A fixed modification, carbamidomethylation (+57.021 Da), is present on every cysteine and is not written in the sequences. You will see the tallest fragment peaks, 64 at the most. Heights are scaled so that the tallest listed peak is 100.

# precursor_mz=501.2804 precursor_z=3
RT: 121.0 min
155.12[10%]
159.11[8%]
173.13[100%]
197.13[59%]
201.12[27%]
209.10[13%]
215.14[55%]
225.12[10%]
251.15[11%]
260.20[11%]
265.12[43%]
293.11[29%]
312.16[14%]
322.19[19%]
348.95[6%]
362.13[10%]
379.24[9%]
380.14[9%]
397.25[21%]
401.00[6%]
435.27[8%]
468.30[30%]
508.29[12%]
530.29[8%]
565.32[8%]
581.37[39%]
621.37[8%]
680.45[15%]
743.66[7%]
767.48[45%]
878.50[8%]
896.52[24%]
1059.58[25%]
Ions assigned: y2 = 260.20, y3 = 397.25, y4 = 468.30, y5 = 581.37, y6 = 680.45, y7 = 767.48, y8 = 896.52, y9 = 1059.58, y9++ = 530.29, y8-H2O = 878.50, b2-H2O = 225.12, b3-H2O = 312.16, a2 = 215.14, internal-IS-CO = 173.13, internal-IS = 201.12, internal-AH = 209.10, internal-HL = 251.15, internal-YE-CO = 265.12, internal-YE = 293.11, internal-LAH = 322.19, internal-YES-H2O = 362.13, internal-YES = 380.14, internal-LAHL = 435.27
Call: EISIYESVLAHLK
Confidence: secure, 99%
Alternative assignments: none close
Chemical formula: C69H112N16O21 | Matched intensity: 81% | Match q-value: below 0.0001 | Protein: prephenate dehydrogenase (tyrA, Q1LQH2) | Protein's organism: Cupriavidus metallidurans | Order taken from the database: E1-I4, L12-K13

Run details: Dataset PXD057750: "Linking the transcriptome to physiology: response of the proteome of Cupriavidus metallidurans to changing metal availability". Sample origin: Cupriavidus metallidurans CH34. Sample details: medium: Tris-buffered mineral salt medium with sodium gluconate. Enzymatic digestion was performed using trypsin. The instrument in this experiment was Orbitrap Exploris 480; ions were fragmented by HCD.